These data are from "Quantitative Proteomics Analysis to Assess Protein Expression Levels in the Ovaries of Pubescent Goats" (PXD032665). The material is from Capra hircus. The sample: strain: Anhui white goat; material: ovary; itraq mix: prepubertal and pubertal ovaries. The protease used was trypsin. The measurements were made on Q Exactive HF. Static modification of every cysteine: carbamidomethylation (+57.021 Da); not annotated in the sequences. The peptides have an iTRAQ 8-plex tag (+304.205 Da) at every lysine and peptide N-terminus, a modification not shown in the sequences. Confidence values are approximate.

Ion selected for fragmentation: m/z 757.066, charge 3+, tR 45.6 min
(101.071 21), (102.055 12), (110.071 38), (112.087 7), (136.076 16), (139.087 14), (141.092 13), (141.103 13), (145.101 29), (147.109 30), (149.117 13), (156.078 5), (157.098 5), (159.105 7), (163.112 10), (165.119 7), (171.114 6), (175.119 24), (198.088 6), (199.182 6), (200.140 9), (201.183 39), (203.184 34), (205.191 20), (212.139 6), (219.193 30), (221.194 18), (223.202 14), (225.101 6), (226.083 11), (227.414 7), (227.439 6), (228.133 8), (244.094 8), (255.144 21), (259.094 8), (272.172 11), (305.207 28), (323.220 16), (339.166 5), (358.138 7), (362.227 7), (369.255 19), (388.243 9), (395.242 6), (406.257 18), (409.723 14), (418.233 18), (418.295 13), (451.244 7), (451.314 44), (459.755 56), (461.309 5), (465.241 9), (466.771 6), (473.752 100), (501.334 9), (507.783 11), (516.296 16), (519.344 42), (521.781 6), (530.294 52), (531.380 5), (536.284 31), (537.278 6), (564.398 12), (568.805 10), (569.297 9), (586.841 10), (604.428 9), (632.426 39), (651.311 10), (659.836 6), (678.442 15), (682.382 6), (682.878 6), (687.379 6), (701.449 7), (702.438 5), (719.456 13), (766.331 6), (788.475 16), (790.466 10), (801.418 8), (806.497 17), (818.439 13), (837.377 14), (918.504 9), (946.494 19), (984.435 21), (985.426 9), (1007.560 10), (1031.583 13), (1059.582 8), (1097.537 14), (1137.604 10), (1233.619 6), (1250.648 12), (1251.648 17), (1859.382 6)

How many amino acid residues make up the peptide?
16 residues.

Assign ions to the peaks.
y_1 +R	175.119
y_2 +P	272.172
y_4 +TY	536.284
y_5 +D	651.311
y_6 +D	766.331
y_7 +A	837.377
y_8 +F	984.435
y_9 +I	1097.537
b_1 +R	461.309
b_4 +NEN	818.439
b_4++	409.723
b_5 +Q	946.494
b_5++	473.752
b_6 +L	1059.582
b_6++	530.294
b_7++ +I	586.841
y_2-NH3	255.144
b_3-NH3	687.379
b_4-NH3	801.418
b_5-NH3++	465.241
b_6-NH3++	521.781
a_5	918.504
a_6	1031.583
int(NEN)	358.138
imm(Q)	101.071
imm(E)	102.055
imm(R-NH3)	112.087
imm(Y)	136.076

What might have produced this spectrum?
RNENQLIIFADDTYPR 99%
Probable co-eluting peptide: TLISSSNENLVQNLK (3+, m/z 756.76): y_1 451.314, b_2 519.344, y_2 564.398, b_3 632.426, y_3 678.442, b_4 719.456, y_4 806.497, b_7 1007.560, b_9 1250.648